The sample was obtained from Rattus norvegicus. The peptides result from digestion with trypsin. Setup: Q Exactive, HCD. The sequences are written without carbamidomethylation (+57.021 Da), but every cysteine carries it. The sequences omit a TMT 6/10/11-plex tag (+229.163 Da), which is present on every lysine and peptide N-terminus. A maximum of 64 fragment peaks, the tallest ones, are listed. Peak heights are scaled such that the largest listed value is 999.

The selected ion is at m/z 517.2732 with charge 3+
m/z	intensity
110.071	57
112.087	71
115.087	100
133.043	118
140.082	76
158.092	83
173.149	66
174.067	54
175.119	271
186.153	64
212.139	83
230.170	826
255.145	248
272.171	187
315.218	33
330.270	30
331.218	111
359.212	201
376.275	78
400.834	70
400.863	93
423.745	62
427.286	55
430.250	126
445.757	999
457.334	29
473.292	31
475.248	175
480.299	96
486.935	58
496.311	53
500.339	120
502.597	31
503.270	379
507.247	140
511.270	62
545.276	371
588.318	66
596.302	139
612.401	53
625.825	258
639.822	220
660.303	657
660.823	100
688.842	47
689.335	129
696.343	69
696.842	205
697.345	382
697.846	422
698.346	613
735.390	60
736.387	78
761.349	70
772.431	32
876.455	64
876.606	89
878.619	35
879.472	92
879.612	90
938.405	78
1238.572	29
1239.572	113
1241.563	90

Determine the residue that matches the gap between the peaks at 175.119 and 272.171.
gap=97.052; residue=proline (P); residue mass=97.053

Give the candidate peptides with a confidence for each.
EADDTCKPR - 0.99

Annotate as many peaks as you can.
175.119 y1, 272.171 y2, 315.218 y3++, 445.757 y5++, 503.270 y6++, 596.302 y8++, 359.212 b1, 430.250 b2, 545.276 b3, 660.303 b4, 761.349 b5, 639.822 b7++, 158.092 y1-NH3, 255.145 y2-NH3, 612.401 y3-NH3, 772.431 y4-NH3, 331.218 a1, 511.270 parent-H2O+++, 112.087 immonium R-NH3, 133.043 immonium C(cam), 230.170 whole tag